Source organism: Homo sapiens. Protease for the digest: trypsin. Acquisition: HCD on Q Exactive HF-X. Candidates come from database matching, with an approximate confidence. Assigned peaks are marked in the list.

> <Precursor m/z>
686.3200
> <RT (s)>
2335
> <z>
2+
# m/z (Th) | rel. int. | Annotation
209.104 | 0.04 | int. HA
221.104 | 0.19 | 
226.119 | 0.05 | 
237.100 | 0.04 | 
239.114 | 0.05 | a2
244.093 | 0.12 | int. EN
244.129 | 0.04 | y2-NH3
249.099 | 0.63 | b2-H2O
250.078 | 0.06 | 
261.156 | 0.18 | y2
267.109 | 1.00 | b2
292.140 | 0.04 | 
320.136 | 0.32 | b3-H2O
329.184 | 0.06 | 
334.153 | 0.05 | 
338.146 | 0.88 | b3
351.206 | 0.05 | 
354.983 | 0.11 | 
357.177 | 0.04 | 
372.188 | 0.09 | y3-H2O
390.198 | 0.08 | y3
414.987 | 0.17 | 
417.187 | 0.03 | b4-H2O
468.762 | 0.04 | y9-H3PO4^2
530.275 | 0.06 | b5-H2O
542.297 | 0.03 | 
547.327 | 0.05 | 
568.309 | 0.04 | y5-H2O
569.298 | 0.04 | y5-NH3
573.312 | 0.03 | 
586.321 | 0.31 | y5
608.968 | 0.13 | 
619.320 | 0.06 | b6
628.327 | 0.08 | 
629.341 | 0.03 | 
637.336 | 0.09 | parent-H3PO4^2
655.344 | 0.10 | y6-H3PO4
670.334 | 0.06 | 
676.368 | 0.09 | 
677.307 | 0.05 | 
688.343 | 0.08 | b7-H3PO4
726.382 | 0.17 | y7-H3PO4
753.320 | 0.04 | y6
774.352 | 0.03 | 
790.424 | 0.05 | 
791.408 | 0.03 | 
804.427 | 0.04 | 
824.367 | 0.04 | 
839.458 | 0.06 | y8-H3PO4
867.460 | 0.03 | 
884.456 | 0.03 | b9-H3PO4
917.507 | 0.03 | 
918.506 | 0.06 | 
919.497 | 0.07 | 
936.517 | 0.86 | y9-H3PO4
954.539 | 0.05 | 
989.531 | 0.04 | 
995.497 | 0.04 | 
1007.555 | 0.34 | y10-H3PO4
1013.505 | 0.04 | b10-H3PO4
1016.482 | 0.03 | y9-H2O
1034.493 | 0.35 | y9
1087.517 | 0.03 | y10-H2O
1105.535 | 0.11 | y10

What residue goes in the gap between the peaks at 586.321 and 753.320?
That is a gap of 166.999, so it matches serine (S) with phosphorylation (residue mass 166.998).

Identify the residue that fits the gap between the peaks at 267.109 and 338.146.
Gap 71.037: alanine (A), residue mass 71.037.

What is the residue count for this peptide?
12 residues in total.

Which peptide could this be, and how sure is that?
EHAPLAS[+79.9663]PVENK - near certain

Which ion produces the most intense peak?
At m/z 267.109 the ion is b2, which denotes the first 2 residues (EH), charge 1+.

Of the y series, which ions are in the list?
y2, y3, y5, y6, y9 and y10.

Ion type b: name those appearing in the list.
b2, b3 and b6.